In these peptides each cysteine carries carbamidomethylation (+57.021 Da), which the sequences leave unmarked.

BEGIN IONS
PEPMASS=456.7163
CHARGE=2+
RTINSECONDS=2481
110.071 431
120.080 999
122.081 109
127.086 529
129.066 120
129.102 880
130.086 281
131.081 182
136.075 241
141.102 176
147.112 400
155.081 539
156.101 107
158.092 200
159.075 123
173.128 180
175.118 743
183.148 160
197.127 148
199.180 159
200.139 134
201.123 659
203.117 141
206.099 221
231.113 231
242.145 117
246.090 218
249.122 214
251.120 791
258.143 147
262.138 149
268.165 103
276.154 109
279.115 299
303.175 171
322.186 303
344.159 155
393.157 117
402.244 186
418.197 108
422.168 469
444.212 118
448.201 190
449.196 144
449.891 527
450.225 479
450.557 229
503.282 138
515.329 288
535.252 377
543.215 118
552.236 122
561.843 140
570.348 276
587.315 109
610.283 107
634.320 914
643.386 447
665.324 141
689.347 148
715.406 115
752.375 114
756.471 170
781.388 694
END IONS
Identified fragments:
  120.080 F immonium
  634.320 y5
  129.102 y1-H2O
  251.120 a2
  781.388 y6
  147.112 y1
  279.115 b2
  130.086 y1-NH3
  448.201 prec-NH3^2
  258.143 y2-H2O
  503.282 y4
  393.157 int. FMN
  276.154 y2
Candidate: MFMNIEK
How sure: 99%
Formula: C40H65N9O11S2 | Precursor mass error: -7.1 ppm | Matched intensity: 33% | Cleavages seen: 5 of 6 | Measured neutral mass: 911.418 Da | Cleavage: one end was not made by the enzyme

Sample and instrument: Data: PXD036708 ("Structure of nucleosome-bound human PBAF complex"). Organism of origin: Homo sapiens. Sample details: strain: Expi293F; material: purified recombinant PBAF complex bound to acetylated nucleosome; treatment: DSS cross-linking with ADP-BeF3. Enzymatic digestion was performed using trypsin. Spectra from Q Exactive, fragmentation method HCD.